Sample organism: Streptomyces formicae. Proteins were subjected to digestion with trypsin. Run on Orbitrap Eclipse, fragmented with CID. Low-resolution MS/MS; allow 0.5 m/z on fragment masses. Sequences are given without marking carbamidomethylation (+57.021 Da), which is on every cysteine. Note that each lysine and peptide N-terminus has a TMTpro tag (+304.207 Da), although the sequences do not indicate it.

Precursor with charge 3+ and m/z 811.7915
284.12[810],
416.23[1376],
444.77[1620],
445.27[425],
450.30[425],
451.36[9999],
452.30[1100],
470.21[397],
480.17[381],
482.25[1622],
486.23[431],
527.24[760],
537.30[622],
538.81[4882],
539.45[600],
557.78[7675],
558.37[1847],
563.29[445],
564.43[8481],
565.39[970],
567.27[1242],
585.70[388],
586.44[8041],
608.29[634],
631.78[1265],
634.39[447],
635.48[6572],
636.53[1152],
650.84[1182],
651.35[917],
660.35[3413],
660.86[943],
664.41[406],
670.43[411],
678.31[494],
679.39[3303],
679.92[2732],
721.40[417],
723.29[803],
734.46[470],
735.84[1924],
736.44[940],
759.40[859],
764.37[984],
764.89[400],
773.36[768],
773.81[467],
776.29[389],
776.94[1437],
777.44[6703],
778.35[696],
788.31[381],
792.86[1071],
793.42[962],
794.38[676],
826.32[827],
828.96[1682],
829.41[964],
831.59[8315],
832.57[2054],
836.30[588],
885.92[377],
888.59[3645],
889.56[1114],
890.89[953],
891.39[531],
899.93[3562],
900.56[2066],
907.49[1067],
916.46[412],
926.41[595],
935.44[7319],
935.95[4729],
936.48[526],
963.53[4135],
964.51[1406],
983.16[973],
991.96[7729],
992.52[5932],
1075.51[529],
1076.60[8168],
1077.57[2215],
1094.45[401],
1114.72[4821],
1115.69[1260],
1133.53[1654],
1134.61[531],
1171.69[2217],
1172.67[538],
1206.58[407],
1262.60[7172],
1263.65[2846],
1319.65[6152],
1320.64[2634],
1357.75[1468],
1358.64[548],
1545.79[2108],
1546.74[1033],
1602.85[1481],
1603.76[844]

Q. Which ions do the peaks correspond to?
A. 451.36 [y1+], 564.43 [y2+], 635.48 [y3+], 734.46 [y4+], 831.59 [y5+], 416.23 [y5++], 888.59 [y6+], 444.77 [y6++], 1114.72 [y8+], 1171.69 [y9+], 586.44 [y9++], 650.84 [y10++], 1357.75 [y11+], 679.39 [y11++], 735.84 [y12++], 828.96 [y13++], 678.31 [b5+], 777.44 [b6+], 963.53 [b7+], 482.25 [b7++], 1076.60 [b8+], 538.81 [b8++], 1133.53 [b9+], 567.27 [b9++], 1262.60 [b10+], 631.78 [b10++], 1319.65 [b11+], 1545.79 [b13+], 773.36 [b13++], 1602.85 [b14+], 899.93 [b16++], 935.44 [b17++], 991.96 [b18++], 670.43 [y11-H2O++], 759.40 [b6-H2O+], 764.37 [b13-H2O++], 792.86 [b14-H2O++], 983.16 [b18-H2O++], 660.35 [b11++ or b5-H2O+], 452.30 [y1+ isotope], 565.39 [y2+ isotope], 636.53 [y3+ isotope], 778.35 [b6+ isotope], 832.57 [y5+ isotope], 889.56 [y6+ isotope], 964.51 [b7+ isotope], 1077.57 [b8+ isotope], 1115.69 [y8+ isotope], 1134.61 [b9+ isotope], 1172.67 [y9+ isotope], 1263.65 [b10+ isotope], 1320.64 [b11+ isotope], 1358.64 [y11+ isotope], 1546.74 [b13+ isotope], 1603.76 [b14+ isotope]

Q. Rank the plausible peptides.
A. GSAGTVWLGEGPEGPVAIK
Confidence: 99%